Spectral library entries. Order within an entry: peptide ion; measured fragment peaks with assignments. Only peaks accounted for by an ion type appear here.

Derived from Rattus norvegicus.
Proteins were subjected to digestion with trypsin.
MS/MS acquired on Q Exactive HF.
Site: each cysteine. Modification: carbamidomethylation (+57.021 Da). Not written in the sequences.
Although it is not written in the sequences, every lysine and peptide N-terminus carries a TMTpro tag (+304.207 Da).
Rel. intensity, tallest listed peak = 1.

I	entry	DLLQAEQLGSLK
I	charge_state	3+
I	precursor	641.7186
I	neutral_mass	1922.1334
173.092(0.053) = AE-CO internal
200.103(0.041) = QA internal
201.087(0.159) = AE internal
214.155(0.032) = LQ-CO internal
240.098(0.103) = EQ-H2O internal
242.150(0.054) = LQ internal
258.108(0.063) = EQ internal
305.214(0.073) = tag ion
311.135(0.039) = QAE-H2O internal
329.145(0.101) = QAE internal
420.241(0.137) = b1
451.320(0.656) = y1
505.330(0.095) = a2
533.325(0.606) = b2
564.404(0.235) = y2
618.414(0.063) = a3
646.409(1.000) = b3
651.436(0.218) = y3
690.450(0.100) = y4-H2O
708.457(0.802) = y4
746.474(0.058) = a4
774.467(0.996) = b4
803.530(0.030) = y5-H2O
821.541(0.186) = y5
828.479(0.043) = b5-NH3
845.504(0.565) = b5
931.589(0.036) = y6-H2O
932.574(0.039) = y6-NH3
946.553(0.049) = a6
949.600(0.035) = y6
974.547(0.412) = b6
1102.606(0.148) = b7
1215.689(0.060) = b8
Match confidence: secure, 99%

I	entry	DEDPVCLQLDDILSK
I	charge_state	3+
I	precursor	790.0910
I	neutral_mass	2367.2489
197.128(0.036) = PV internal
214.155(0.032) = LQ-CO internal
242.150(0.098) = LQ internal
246.127(0.089) = CL-CO internal
274.122(0.080) = CL internal
305.214(0.086) = tag ion
344.145(0.070) = LDD internal
402.180(0.136) = CLQ internal
420.241(0.061) = b1
451.320(0.362) = y1
472.205(0.054) = QLDD internal
538.352(0.649) = y2
549.284(0.048) = b2
651.436(0.583) = y3
664.311(0.750) = b3
761.363(0.295) = b4
764.520(0.101) = y4
832.436(0.164) = a5
842.420(0.033) = b5-H2O
860.431(1.000) = b5
879.546(0.096) = y5
992.466(0.065) = a6
994.573(0.152) = y6
1020.462(0.566) = b6
1107.659(0.154) = y7
1133.546(0.268) = b7
1261.605(0.093) = b8
1374.687(0.056) = b9
1604.743(0.034) = b11
Match confidence: secure, 99%

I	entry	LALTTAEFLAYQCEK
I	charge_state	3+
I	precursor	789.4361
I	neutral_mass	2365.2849
120.081(0.493) = imm. F
136.076(0.176) = imm. Y
173.092(0.029) = TA internal
201.087(0.085) = AE internal
233.165(0.026) = FL-CO internal
261.160(0.033) = FL internal
292.129(0.051) = YQ internal
302.135(0.051) = TAE internal
305.214(0.069) = tag ion
418.298(0.075) = b1
451.320(0.310) = y1
489.335(0.120) = b2
562.352(0.045) = y2-H2O
580.362(0.220) = y2
602.419(0.202) = b3
685.457(0.093) = b4-H2O
703.467(0.231) = b4
740.392(0.473) = y3
786.504(0.385) = b5-H2O
804.515(0.187) = b5
850.440(0.096) = y4-H2O
851.425(0.148) = y4-NH3
857.541(0.517) = b6-H2O
868.451(0.207) = y4
875.552(0.292) = b6
976.601(0.033) = a7
986.583(0.043) = b7-H2O
1004.594(1.000) = b7
1031.514(0.225) = y5
1102.553(0.149) = y6
1123.669(0.034) = a8
1151.664(0.297) = b8
1215.638(0.029) = y7
1264.747(0.088) = b9
1335.786(0.053) = b10
1480.846(0.170) = b11-H2O
Match confidence: secure, 99%